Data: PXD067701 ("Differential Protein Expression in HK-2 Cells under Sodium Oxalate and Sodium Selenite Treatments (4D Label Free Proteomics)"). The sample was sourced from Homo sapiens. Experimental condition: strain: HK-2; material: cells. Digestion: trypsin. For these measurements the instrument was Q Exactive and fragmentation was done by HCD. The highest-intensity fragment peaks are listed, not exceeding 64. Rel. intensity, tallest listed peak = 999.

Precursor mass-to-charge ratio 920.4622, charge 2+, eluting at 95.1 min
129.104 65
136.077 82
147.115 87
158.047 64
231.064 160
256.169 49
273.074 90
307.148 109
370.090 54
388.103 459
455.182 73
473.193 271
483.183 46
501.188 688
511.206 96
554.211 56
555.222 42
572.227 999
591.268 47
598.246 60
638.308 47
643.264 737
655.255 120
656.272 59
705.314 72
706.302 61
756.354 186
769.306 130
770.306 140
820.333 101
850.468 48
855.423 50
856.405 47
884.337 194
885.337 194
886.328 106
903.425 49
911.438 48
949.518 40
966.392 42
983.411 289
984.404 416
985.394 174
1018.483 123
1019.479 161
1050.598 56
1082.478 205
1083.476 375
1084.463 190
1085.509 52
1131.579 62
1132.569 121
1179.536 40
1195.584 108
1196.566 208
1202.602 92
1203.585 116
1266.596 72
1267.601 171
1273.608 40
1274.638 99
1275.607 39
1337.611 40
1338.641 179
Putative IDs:
* C[Pyro-carbamidomethyl]KENGAFTVLVDNYVK (less likely)
Peak labels: 572.227 b5+, 643.264 b6+, 1202.602 b11+, 147.115 y1+, 136.077 immonium Y, 129.104 y1-H2O+, 554.211 b5-H2O+, 1050.598 y9+, 1085.509 b10-H2O+, 850.468 y7+, 911.438 prec-H2O++, 638.308 y5+, 949.518 y8+